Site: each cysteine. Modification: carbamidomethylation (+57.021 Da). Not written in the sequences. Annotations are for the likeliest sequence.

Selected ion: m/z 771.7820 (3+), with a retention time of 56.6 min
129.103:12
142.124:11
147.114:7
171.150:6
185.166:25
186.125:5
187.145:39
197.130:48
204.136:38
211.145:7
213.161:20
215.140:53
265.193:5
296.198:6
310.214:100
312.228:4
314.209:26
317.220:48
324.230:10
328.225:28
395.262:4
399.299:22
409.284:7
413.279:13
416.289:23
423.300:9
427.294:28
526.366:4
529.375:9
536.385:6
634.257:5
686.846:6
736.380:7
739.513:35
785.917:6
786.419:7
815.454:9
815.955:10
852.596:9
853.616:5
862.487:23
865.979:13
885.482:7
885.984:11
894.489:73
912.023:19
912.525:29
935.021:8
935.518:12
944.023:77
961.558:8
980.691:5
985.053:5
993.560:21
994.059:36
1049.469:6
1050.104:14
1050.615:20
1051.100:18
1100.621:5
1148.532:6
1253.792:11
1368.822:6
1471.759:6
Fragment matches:
129.10	y1-H2O
147.11	y1
185.17	internal LV-CO
186.13	y2-H2O
187.15	a2
197.13	b2-H2O
204.14	y2
211.15	internal LP
213.16	internal LV
215.14	b2
265.19	y5 2+
296.20	internal TLV-H2O
310.21	b3-H2O
312.23	internal LVV
314.21	internal TLV
317.22	y3
324.23	internal LPL
328.23	b3
399.30	a4
409.28	b4-H2O
413.28	internal TLVV
416.29	y4
423.30	internal PLLV
427.29	b4
526.37	b5
529.38	y5
536.39	internal PLLVI
739.51	y7
815.45	y15 2+
815.96	y15 2+ isotope
852.60	y8
862.49	y17-CH4SO 2+
865.98	y16 2+
885.48	y17-H2O 2+
885.98	y17-NH3 2+
894.49	y17 2+
912.02	y18-CH4SO 2+
912.53	y18-CH4SO 2+ isotope
935.02	y18-H2O 2+
935.52	y18-NH3 2+
944.02	y18 2+
961.56	y19-CH4SO 2+
980.69	y9
985.05	y19-NH3 2+
993.56	y19 2+
994.06	y19 2+ isotope
1050.10	y20 2+
1050.62	y20 2+ isotope
1100.62	y21 2+
1253.79	y12
1368.82	y13
Hits: {"ITLVVGTNM(+15.99)DGSEKLPLLVIGK": "99%"}
Modified residues: oxidation on M9 | Monoisotopic mass: 2312.3025 Da | Explained intensity: 92% | Backbone bonds with an ion: 17 of 21 | Precursor neutral mass: 2312.324 Da | Residues the ladder does not order: N8-M9, G11-E13, P16-L17

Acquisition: Species sampled: Homo sapiens. The protease used was trypsin. The fragments were produced by HCD.